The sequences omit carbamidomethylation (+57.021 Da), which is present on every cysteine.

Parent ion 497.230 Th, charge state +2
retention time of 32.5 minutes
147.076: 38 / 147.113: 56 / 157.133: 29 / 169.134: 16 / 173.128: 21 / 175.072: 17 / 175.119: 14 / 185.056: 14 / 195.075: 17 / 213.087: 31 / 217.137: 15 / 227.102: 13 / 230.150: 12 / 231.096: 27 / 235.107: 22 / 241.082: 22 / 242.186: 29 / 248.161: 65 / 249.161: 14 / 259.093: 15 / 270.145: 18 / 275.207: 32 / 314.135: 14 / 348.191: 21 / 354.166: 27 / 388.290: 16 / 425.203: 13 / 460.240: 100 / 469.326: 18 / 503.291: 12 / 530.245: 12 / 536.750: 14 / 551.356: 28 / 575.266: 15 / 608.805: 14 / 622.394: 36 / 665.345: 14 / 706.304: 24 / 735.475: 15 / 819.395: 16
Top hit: SSLMDPDTK (very strong, 99%)
Modifications: none
Elemental formula: C40H68N10O17S
Monoisotopic mass: 992.4485 Da
Explained intensity: 40%
Bonds covered: 6 of 8
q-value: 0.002
Observed mass: 992.445 Da
Peptide ends: one end was not made by the enzyme
Residues the ladder does not order: P6-D7
Peak annotations: a2 147.076, y1 147.113, b2 175.072, y2-H2O 230.150, y2 248.161, b3-H2O 270.145, internal PDT 314.135, y4 460.240, y5 575.266, y6 706.304, y7 819.395

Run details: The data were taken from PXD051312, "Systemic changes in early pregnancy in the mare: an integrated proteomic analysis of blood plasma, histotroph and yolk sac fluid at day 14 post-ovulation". Organism of origin: Equus caballus. Enzyme: trypsin. Peptides were fragmented with HCD.